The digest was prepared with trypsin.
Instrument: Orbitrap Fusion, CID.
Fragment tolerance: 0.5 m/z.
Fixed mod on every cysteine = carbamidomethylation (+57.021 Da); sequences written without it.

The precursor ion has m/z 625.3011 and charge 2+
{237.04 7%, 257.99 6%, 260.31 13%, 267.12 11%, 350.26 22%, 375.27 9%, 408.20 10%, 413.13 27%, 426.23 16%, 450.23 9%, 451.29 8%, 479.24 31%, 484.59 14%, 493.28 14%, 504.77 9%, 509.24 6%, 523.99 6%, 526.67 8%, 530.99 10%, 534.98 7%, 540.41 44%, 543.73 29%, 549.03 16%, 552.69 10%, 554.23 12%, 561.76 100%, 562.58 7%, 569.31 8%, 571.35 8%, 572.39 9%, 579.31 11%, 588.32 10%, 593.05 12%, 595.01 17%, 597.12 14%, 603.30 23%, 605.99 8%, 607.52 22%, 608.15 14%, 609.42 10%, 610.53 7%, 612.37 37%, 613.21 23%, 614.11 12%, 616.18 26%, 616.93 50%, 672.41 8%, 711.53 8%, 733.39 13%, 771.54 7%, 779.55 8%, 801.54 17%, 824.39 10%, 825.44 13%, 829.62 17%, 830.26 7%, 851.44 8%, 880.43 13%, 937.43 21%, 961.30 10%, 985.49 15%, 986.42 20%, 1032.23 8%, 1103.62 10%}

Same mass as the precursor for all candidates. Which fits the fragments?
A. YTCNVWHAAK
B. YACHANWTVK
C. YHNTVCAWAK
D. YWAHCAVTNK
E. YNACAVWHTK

The answer is YTCNVWHAAK, option A.

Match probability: 99%
Peak annotations: 426.23 y4; 612.37 y5; 711.53 y6; 825.44 y7; 985.49 y8; 493.28 y8++; 824.39 b6; 961.30 b7; 1032.23 b8; 1103.62 b9; 408.20 y4-H2O; 534.98 y9-H2O++; 237.04 a2; 616.18 p-H2O++